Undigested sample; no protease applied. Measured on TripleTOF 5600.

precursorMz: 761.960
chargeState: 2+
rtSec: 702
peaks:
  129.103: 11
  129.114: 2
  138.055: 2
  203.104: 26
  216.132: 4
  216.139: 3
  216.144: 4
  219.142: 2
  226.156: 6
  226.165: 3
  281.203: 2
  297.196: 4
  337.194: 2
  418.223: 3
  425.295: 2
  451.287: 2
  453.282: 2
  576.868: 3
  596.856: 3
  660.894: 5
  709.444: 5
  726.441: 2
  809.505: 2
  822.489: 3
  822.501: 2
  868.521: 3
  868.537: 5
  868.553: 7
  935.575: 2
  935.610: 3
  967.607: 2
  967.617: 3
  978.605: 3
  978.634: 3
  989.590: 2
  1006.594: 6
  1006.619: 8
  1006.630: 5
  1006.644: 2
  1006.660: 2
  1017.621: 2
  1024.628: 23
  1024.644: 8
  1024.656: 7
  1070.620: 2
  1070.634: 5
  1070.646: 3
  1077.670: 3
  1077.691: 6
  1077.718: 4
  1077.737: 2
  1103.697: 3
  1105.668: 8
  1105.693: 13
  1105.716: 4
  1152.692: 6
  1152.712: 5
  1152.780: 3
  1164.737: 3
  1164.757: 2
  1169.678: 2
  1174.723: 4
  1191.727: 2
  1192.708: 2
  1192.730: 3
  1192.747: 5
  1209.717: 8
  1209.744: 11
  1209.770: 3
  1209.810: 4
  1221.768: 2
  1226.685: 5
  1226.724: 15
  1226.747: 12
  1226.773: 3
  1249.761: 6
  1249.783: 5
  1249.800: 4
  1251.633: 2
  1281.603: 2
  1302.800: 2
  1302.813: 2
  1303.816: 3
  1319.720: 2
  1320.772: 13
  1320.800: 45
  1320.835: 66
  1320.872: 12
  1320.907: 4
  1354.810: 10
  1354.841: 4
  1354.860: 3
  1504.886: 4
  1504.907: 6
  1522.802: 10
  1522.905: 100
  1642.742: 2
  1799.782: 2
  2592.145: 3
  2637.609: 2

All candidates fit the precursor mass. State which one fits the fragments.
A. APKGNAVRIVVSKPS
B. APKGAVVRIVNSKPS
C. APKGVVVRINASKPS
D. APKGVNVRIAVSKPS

Answer D: APKGVNVRIAVSKPS. The b and y ion matches total 13 for A, 12 for B, 14 for C and 17 for D.

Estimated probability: 0.99
Annotation:
  129.114 immonium R
  203.104 y2
  297.196 b3
  418.223 y4
  453.282 b5
  596.856 b12++
  709.444 b14++
  726.441 y14++
  822.489 b8
  935.575 b9
  989.590 b10-NH3
  1006.619 b10
  1070.634 y10
  1077.691 a11
  1105.693 b11
  1152.692 y11-NH3
  1169.678 y11
  1174.723 b12-H2O
  1192.708 b12
  1209.717 y12-NH3
  1226.724 y12
  1302.800 b13-H2O
  1320.800 b13
  1354.810 y13
  1522.905 precursor